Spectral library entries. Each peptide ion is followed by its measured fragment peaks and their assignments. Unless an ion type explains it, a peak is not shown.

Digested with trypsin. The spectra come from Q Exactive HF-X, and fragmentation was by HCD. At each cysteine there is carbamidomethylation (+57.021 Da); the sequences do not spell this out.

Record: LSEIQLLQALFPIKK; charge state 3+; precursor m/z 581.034
101.0726, 0.30 = Imm-Q
102.0569, 0.16 = Imm-E
120.0827, 0.48 = Imm-F
129.1042, 0.32 = y1-18
130.0885, 0.18 = y1-17
147.1147, 0.32 = y1
173.1307, 0.66 = a2
183.1162, 0.27 = b2-18
183.1520, 0.10 = internal-PI-28
199.1835, 0.15 = internal-LL-28
201.1263, 0.45 = b2
211.1476, 0.12 = internal-PI
215.1428, 0.22 = internal-EI-28
217.0845, 0.24 = internal-SE
225.1264, 0.12 = internal-EI-18
227.1785, 0.09 = internal-LL
242.1535, 0.59 = internal-IQ
243.1370, 0.11 = internal-EI
275.2111, 0.27 = y2
312.1596, 0.38 = b3-18
330.1696, 0.34 = b3
339.2450, 0.27 = internal-PIK
353.1854, 0.17 = internal-EIQ-18
355.2382, 0.33 = internal-IQL
371.1960, 0.20 = internal-EIQ
443.2522, 0.10 = b4
458.2317, 0.21 = internal-SEIQ
484.2870, 0.10 = internal-EIQL
485.3519, 1.00 = y4
529.3464, 0.10 = y9(2+)
553.3073, 0.15 = b5-18
571.3167, 0.41 = b5
632.4196, 0.63 = y5
641.4095, 0.25 = y11-17(2+)
649.9246, 0.15 = y11(2+)
666.3865, 0.16 = b6-18
684.4037, 0.41 = b6
706.4639, 0.27 = y12(2+)
745.5156, 0.32 = y6
761.9788, 0.10 = y13-18(2+)
770.9854, 0.18 = y13(2+)
814.5059, 0.49 = y14(2+)
816.5469, 0.65 = y7
927.5825, 0.27 = y8-17
944.6083, 0.62 = y8
1057.6881, 0.46 = y9
1170.7780, 0.26 = y10
Match probability: 99%